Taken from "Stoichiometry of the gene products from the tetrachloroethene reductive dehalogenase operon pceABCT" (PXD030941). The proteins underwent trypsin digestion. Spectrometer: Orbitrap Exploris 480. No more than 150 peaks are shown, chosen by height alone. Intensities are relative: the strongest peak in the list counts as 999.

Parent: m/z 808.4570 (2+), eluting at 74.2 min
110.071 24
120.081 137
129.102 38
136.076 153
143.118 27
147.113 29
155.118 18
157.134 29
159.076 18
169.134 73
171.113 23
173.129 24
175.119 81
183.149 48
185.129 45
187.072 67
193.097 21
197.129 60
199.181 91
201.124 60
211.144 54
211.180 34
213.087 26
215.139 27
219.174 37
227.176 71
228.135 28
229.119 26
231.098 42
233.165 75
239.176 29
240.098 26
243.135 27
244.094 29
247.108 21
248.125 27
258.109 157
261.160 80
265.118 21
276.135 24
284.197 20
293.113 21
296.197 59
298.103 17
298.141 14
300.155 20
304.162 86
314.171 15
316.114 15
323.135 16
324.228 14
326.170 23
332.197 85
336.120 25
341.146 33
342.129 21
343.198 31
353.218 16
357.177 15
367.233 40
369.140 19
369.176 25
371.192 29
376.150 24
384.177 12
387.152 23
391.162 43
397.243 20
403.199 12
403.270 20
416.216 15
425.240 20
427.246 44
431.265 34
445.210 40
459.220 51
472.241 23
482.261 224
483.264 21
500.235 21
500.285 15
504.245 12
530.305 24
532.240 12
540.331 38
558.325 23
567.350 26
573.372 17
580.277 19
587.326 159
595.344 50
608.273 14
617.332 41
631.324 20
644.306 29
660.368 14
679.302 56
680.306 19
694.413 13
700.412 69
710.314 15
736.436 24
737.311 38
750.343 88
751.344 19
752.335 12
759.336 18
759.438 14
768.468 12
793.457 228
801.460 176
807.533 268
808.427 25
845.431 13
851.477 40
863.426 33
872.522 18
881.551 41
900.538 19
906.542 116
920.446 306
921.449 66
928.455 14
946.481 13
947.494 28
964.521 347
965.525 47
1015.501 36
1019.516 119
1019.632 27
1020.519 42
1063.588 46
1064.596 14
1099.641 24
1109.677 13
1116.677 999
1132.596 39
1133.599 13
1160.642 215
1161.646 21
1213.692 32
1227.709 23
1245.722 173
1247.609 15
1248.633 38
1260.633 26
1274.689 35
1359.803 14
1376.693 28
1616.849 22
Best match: GEALEPLIGYATLLR
Confidence: 0.99
Elemental formula: C74H122N18O22 | Theoretical neutral mass: 1614.8981 Da | Explained intensity: 28% | Backbone bonds with an ion: 10 of 14 | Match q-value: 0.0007 | Neutral mass: 1614.899 Da
Interpreted peaks:
| m/z | ion |
|---|---|
| 136.076 | immonium Y |
| 159.076 | a2 |
| 175.119 | y1 |
| 187.072 | b2 |
| 240.098 | b3-H2O |
| 258.109 | b3 |
| 284.197 | int. LIG |
| 314.171 | int. EAL |
| 324.228 | int. PLI |
| 343.198 | a4 |
| 371.192 | b4 |
| 472.241 | a5 |
| 500.235 | b5 |
| 573.372 | y5 |
| 736.436 | y6 |
| 793.457 | y7 |
| 906.542 | y8 |
| 1019.632 | y9 |
| 1116.677 | y10 |
| 1227.709 | y11-H2O |
| 1245.722 | y11 |